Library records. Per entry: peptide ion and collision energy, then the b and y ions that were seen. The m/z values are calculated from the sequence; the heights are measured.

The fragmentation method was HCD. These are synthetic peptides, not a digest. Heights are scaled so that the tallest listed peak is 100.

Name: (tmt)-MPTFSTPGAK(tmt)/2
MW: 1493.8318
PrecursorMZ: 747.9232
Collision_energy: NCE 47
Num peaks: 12
361.211 100 b1
376.276 52 y1
458.263 9 b2
504.334 23 y3
559.311 14 b3
601.387 91 y4
702.435 7 y5
706.380 6 b4
789.467 4 y6
793.412 6 b5
936.535 2 y7
1134.636 1 y9

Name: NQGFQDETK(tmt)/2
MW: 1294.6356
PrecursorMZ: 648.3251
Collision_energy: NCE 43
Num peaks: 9
243.109 100 b2
300.130 43 b3
376.276 87 y1
477.323 91 y2
606.366 86 y3
721.393 82 y4
849.452 38 y5
996.520 13 y6
1053.541 25 y7

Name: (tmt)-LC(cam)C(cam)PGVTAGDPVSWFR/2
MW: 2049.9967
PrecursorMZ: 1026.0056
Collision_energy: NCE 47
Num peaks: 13
175.119 67 y1
322.187 18 y2
343.254 86 b1
503.285 52 b2
508.267 10 y3
595.299 11 y4
663.316 33 b3
694.367 3 y5
760.368 3 b4
791.420 100 y6
817.390 29 b5
916.458 9 b6
1260.591 4 b10

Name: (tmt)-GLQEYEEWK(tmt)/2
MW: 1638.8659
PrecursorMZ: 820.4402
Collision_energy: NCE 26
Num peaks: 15
287.192 1 b1
376.276 1 y1
400.276 1 b2
528.334 1 b3
562.355 1 y2
657.377 1 b4
691.398 1 y3
820.440 100 y4
949.483 1 b6
983.504 1 y5
1078.525 1 b7
1112.546 1 y6
1240.605 1 y7
1264.605 1 b8
1353.689 1 y8

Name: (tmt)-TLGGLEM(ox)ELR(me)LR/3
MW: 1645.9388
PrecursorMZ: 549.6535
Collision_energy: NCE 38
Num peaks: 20
175.119 45 y1
229.664 3 y3^2+
286.206 58 y4^2+
288.203 14 y2
331.218 15 b1
350.727 8 y5^2+
424.245 8 y6^2+
444.302 13 b2
501.323 15 b3
545.308 8 y8^2+
558.345 100 b4
571.404 5 y4
602.329 2 y10^2+
658.871 4 y11^2+
671.429 57 b5
680.379 5 b10^2+
700.446 2 y5
736.921 5 b11^2+
800.472 35 b6
1076.550 2 b8